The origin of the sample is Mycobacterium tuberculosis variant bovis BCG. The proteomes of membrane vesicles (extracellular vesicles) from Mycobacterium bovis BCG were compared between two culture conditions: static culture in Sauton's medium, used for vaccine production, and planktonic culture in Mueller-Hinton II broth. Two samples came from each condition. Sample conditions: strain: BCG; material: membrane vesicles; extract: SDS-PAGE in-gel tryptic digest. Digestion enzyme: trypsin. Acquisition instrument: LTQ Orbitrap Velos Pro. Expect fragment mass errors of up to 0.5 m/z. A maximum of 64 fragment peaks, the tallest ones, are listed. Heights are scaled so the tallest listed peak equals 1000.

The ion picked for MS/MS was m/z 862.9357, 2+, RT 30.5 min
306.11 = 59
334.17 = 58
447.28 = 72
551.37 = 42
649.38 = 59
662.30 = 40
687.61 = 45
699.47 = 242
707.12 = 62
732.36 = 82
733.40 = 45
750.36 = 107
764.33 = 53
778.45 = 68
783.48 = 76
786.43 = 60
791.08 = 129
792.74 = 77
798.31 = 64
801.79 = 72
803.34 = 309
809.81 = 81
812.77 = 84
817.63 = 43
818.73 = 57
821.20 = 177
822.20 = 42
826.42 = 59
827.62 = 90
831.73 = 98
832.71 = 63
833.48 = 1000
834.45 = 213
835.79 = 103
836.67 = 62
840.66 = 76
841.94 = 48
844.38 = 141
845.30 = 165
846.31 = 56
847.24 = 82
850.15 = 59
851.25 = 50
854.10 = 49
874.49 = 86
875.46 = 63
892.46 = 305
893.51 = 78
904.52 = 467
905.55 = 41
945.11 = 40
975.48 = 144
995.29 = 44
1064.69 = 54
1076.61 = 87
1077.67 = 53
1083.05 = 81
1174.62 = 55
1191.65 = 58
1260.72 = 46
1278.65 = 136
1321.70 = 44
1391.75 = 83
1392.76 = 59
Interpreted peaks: y5 at 551.37, y8 at 833.48, y9 at 904.52, y10 at 975.48, y11 at 1076.61, y12 at 1191.65, y13 at 1278.65, y14 at 1391.75, b2 at 334.17, b3 at 447.28, b5 at 649.38, b6 at 750.36, b8 at 892.46, b12 at 1321.70, b13 at 1392.76, y13-H2O at 1260.72, b6-H2O at 732.36, b7-H2O at 803.34, b8-H2O at 874.49, p-H2O²⁺ at 854.10, y8 iso1 at 834.45, b8 iso1 at 893.51, y9 iso1 at 905.55, y11 iso1 at 1077.67
Ranking:
#1 [Carbamidomethyl]-LYISDTAAPNAFATGR (confidence 65%)
Measured neutral mass: 1723.857 Da